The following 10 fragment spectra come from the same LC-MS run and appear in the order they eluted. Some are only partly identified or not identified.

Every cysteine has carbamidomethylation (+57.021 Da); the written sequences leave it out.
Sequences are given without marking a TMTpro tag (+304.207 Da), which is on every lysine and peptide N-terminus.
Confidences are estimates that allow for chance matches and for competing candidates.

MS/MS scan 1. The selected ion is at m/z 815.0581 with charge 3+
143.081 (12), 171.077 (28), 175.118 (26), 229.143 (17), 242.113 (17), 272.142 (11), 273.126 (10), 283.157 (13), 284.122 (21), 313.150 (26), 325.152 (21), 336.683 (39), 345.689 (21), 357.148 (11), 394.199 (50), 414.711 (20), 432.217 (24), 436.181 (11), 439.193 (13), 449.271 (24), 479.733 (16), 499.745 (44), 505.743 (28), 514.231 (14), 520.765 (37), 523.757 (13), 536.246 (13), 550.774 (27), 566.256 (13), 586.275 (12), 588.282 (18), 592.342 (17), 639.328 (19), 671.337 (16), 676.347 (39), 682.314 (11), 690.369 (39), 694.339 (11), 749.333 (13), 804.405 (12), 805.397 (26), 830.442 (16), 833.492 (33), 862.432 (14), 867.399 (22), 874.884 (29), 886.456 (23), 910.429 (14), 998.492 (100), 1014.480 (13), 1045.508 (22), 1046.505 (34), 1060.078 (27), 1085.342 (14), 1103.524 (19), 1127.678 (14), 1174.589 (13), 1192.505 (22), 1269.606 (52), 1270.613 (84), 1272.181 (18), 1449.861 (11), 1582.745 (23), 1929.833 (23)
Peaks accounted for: y1 at 175.118 | y7 at 639.328 | b5 at 690.369 | b7 at 804.405
Assignment: AAADGGGPGGASVGTEEDGGGVGHR at M+1
Assignment confidence: 0.60
Alternative assignments: n/a

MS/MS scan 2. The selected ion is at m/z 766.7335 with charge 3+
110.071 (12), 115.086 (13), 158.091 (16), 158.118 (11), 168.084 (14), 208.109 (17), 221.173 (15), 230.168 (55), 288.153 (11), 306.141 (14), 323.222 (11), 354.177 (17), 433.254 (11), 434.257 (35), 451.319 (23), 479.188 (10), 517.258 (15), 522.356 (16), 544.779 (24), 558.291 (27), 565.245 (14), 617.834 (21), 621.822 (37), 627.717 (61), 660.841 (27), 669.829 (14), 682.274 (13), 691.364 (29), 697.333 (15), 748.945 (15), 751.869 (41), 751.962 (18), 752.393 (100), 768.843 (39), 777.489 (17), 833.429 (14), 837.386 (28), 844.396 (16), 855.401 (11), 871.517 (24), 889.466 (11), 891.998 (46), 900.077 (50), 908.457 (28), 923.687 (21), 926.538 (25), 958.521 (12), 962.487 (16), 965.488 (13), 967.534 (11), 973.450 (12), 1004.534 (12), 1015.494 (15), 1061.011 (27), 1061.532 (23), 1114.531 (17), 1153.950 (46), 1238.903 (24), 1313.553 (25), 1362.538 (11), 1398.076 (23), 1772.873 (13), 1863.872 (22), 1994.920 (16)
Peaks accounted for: nothing assigned
Assignment: no peptide assigned

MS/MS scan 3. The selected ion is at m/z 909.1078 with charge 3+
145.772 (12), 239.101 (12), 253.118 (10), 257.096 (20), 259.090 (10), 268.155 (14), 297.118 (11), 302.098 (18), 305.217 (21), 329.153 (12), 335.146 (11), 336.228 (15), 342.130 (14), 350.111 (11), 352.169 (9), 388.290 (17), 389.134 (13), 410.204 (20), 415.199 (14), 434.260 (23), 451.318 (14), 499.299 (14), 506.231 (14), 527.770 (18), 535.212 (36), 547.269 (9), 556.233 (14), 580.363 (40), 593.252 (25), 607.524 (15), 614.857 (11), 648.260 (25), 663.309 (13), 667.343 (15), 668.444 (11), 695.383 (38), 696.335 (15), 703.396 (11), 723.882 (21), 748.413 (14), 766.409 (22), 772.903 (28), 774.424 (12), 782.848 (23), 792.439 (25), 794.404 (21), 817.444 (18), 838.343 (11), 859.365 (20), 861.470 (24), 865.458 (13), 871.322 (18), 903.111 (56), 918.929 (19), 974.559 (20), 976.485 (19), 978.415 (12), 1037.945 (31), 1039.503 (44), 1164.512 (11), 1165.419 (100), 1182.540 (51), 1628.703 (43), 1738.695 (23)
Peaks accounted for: y1 at 451.318 | y2 at 580.363 | y3 at 695.383 | y4 at 792.439 | y5 at 861.470 | y6 at 974.559 | y11^2 at 723.882 | b1 at 434.260 | b4 at 794.404 | b8 at 1182.540 | y4-H2O at 774.424 | b8-H2O at 1164.512 | a3 at 667.343 | a4 at 766.409 | parent-H2O^3 at 903.111 | int. GED at 302.098 | int. EDP at 342.130 | int. SGED at 389.134 | cleaved tag at 305.217
Assignment: ETCVSGEDPTQGADLS[-18.0106]PDEK
Assignment confidence: 0.85
Alternative assignments: n/a
PTMs: dehydration on S16 | Monoisotopic mass: 2724.3045 Da

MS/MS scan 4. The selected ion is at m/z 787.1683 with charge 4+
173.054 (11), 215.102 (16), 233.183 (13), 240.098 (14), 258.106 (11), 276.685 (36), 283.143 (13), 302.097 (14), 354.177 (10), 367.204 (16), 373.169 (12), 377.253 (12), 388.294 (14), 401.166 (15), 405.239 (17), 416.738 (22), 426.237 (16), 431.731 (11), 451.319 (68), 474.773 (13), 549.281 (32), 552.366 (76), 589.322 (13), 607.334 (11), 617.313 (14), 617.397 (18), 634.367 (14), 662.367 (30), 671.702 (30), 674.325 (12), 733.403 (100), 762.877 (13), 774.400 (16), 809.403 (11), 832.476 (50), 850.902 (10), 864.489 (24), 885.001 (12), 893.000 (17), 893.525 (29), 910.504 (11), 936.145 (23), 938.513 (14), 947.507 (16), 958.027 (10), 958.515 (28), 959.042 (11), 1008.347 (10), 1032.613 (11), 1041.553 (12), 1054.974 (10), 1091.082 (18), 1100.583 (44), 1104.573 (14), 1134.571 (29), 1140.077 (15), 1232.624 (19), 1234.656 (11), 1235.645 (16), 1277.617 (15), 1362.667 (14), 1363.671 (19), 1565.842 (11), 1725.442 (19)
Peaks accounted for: y1 at 451.319 | y2 at 552.366 | y2^2 at 276.685 | y4^2 at 405.239 | y5 at 938.513 | y9^2 at 864.489 | y10^2 at 893.000 | y12^3 at 671.702 | b2 at 549.281 | b3 at 662.367 | b4 at 733.403 | b5 at 832.476 | b6 at 947.507 | b9 at 1232.624 | b15^2 at 1104.573 | y14-H2O^2 at 1091.082 | a3 at 634.367 | int. N[+0.9840]G at 173.054 | int. VN[+0.9840] at 215.102 | int. EQ-H2O at 240.098 | int. EQ at 258.106 | int. N[+0.9840]GE at 302.097 | int. VN[+0.9840]GE at 401.166
Assignment: EDIAVN[+0.9840]GEVEGKEEVEQETK
Assignment confidence: 0.95
Alternative assignments: n/a
PTMs: deamidation on N6 | Monoisotopic mass: 3144.6496 Da

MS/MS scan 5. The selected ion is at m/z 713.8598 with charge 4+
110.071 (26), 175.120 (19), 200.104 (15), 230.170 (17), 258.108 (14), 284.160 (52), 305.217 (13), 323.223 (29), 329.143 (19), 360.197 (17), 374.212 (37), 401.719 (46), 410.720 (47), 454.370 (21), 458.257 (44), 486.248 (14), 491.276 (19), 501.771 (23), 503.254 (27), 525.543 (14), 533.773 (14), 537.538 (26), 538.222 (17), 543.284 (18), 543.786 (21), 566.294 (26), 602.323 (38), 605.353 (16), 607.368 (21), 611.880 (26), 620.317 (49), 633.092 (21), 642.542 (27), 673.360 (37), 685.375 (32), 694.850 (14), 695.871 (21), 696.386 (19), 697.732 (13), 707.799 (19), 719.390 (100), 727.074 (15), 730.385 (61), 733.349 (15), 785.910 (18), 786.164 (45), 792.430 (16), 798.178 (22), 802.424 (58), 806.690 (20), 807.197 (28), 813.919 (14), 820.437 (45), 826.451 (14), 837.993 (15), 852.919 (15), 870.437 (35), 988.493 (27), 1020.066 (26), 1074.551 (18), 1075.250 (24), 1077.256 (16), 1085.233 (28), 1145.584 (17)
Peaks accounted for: y1 at 175.120 | y4 at 374.212 | y5 at 503.254 | y6 at 602.323 | y7 at 673.360 | y8 at 730.385 | b2 at 491.276 | b3 at 620.317 | b4 at 719.390 | b5 at 820.437 | b5-H2O at 802.424 | int. AGA at 200.104 | int. EAG at 258.108 | int. GAAE at 329.143
Assignment: ADEVTLSEAGSTAGAAETRGAVEGAAR at M+1
Assignment confidence: 0.90
Alternative assignments: n/a
PTMs: only the fixed ones | Monoisotopic mass: 2850.4280 Da

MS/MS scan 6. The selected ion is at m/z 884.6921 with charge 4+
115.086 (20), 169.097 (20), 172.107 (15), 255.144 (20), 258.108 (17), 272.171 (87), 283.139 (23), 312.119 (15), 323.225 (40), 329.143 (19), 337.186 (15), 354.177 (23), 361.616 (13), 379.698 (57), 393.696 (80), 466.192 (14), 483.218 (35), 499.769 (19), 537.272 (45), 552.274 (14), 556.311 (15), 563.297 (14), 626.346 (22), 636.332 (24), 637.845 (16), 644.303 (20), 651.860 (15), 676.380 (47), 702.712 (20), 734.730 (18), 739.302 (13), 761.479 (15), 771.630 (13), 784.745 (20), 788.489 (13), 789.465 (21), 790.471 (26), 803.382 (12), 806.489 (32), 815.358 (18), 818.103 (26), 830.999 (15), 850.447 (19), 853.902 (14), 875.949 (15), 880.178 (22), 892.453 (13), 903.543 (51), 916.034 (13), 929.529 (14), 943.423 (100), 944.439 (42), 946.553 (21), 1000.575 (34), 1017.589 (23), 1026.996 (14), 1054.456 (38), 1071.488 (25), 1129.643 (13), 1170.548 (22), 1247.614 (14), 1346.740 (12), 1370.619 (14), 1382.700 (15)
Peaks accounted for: y2 at 272.171 | y5 at 644.303 | y7 at 815.358 | y9 at 943.423 | y10 at 1071.488 | y11 at 1170.548 | y13 at 1370.619 | y17^2 at 853.902 | b2 at 563.297 | b3 at 676.380 | b4 at 789.465 | b8^2 at 637.845 | y2-NH3 at 255.144 | y10-NH3 at 1054.456 | int. PGQ at 283.139 | int. QAE at 329.143 | int. PPAA at 337.186 | int. APGQ at 354.177 | int. PGQAE at 483.218 | b4 M+1 at 790.471
Assignment: EELLRAQ[+0.9840]EAPGQAEPPAAAEVQGAGNENEPR at M+2
Assignment confidence: 0.80
Alternative assignments: EELLRAQEAPGQ[+0.9840]AEPPAAAEVQGAGNENEPR at M+2 (0.05)

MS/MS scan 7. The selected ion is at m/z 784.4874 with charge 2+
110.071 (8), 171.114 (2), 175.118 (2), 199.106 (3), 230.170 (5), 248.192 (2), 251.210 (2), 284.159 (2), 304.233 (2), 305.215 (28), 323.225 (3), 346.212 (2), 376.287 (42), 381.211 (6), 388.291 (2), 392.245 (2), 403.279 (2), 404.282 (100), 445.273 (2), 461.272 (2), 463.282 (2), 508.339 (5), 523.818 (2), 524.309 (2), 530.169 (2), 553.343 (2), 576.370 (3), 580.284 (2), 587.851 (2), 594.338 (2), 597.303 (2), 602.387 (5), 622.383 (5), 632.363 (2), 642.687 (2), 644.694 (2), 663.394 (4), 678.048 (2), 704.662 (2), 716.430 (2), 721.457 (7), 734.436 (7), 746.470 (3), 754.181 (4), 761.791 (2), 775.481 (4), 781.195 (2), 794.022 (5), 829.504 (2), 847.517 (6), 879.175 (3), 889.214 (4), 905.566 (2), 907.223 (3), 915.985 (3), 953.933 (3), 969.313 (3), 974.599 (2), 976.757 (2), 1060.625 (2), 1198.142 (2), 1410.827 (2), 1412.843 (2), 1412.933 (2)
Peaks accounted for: y2 at 508.339 | y3 at 622.383 | y4 at 721.457 | y6 at 905.566 | y8^2 at 553.343 | b1 at 392.245 | b2 at 463.282 | b3 at 576.370 | b4 at 663.394 | b5 at 734.436 | b6 at 847.517 | b8 at 1060.625 | y7-H2O at 974.599 | b2-H2O at 445.273 | b5-H2O at 716.430 | b6-H2O at 829.504 | parent-H2O^2 at 775.481 | cleaved tag at 305.215
Assignment: SALSAIVNGK
Assignment confidence: 0.99
Alternative assignments: n/a
PTMs: only the fixed ones | Monoisotopic mass: 1566.9590 Da

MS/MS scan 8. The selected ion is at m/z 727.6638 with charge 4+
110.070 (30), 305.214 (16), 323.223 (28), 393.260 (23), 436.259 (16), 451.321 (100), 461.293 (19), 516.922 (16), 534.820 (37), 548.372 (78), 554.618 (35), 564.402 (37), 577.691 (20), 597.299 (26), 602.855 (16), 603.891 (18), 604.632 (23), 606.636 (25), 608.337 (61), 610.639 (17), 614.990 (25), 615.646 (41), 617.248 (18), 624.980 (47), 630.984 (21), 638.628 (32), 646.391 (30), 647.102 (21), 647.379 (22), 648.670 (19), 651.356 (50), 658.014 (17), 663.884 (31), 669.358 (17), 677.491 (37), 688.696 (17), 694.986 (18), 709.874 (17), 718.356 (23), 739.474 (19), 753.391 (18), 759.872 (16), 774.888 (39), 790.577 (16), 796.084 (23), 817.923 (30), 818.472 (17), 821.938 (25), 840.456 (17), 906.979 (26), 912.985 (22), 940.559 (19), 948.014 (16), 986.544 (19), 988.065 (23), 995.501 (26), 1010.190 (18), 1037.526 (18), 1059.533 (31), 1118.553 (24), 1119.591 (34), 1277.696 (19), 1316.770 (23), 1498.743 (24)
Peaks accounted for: y1 at 451.321 | y2 at 564.402 | y3 at 677.491 | y4 at 790.577 | b1 at 436.259 | b3 at 646.391 | b5 at 818.472 | b12^2 at 774.888 | b12^3 at 516.922 | b13^3 at 554.618 | b14^3 at 597.299 | b15^3 at 630.984 | b16^2 at 995.501 | b17^2 at 1059.533 | Imm-H at 110.070 | cleaved tag at 305.214
Assignment: MPLATST[-18.0106]DHGHNLQTVQLLIK
Assignment confidence: 0.35
Alternative assignments: MPLATS[-18.0106]TDHGHNLQTVQLLIK (0.25); MPLATSTD[-18.0106]HGHNLQTVQLLIK (0.20)
The doubt is over which residue is modified.

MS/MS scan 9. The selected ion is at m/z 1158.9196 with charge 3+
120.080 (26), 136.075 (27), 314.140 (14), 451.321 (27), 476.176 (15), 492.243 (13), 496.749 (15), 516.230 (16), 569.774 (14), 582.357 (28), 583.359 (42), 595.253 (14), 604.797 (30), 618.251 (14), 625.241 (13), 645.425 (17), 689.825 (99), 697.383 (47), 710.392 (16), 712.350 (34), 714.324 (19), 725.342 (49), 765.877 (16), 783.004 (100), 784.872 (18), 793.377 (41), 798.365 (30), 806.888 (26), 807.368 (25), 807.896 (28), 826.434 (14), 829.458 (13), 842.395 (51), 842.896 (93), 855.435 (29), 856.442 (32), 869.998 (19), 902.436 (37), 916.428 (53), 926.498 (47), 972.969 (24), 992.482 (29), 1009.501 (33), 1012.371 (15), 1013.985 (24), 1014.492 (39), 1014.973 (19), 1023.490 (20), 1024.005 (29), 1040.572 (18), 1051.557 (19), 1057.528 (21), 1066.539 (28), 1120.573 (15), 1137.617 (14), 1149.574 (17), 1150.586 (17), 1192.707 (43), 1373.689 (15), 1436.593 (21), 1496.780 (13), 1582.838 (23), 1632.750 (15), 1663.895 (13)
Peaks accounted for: y1 at 451.321 | y2 at 582.357 | y3 at 697.383 | y5 at 926.498 | b5 at 855.435 | b6 at 992.482 | b6^2 at 496.749 | b11^2 at 689.825 | b12^2 at 725.342 | b13^2 at 806.888 | b14^2 at 842.395 | b13-NH3^2 at 798.365 | b17-H2O^2 at 1013.985 | b17-NH3^2 at 1014.492 | int. TQDM at 476.176 | int. TLYN at 492.243 | Imm-F at 120.080 | Imm-Y at 136.075 | y2 M+1 at 583.359 | b14^2 M+1 at 842.896 | b5 M+1 at 856.442
Assignment: GYGLCHGSAGNAYAFLTLYNLTQDMK at M+1
Assignment confidence: 0.85
Alternative assignments: n/a
PTMs: only the fixed ones | Monoisotopic mass: 3472.7405 Da

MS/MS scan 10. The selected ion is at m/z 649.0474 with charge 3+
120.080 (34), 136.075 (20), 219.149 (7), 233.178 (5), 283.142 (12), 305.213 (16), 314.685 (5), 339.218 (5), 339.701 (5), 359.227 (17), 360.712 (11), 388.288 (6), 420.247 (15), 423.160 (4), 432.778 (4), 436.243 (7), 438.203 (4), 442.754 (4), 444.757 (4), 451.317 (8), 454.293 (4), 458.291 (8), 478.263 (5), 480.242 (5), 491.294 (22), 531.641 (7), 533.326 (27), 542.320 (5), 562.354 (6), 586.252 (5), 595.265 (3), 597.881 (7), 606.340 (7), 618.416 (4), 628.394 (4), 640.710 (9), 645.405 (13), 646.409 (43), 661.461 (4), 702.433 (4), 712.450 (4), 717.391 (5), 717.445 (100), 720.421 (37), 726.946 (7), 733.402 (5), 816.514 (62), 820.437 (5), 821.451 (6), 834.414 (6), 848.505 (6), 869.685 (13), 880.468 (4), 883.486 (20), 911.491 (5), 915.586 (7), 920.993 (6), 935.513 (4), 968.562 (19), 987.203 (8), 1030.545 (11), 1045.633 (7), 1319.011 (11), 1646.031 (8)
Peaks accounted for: y1 at 451.317 | y4 at 720.421 | y4^2 at 360.712 | y5 at 883.486 | y6 at 1030.545 | b1 at 420.247 | b2 at 533.326 | b3 at 646.409 | b4 at 717.445 | b5 at 816.514 | b6 at 915.586 | y2-H2O at 562.354 | y8-NH3^2 at 606.340 | b3-H2O at 628.394 | a3 at 618.416 | Imm-F at 120.080 | Imm-Y at 136.075 | cleaved tag at 305.213
Assignment: DLLAVVFYGT[-18.0106]EK
Assignment confidence: 0.45
Alternative assignments: DLLAVVFYGTE[-18.0106]K (0.45)
The doubt is over which residue is modified.

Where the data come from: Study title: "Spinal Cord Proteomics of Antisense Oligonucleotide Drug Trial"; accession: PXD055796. The biological source of the sample is Homo sapiens. Experimental condition: run type: fraction series; material: spinal cord tissue; extract: high-pH reversed-phase peptide fraction; fraction: 28. The digest was prepared with trypsin. These are HCD spectra acquired on Orbitrap Astral.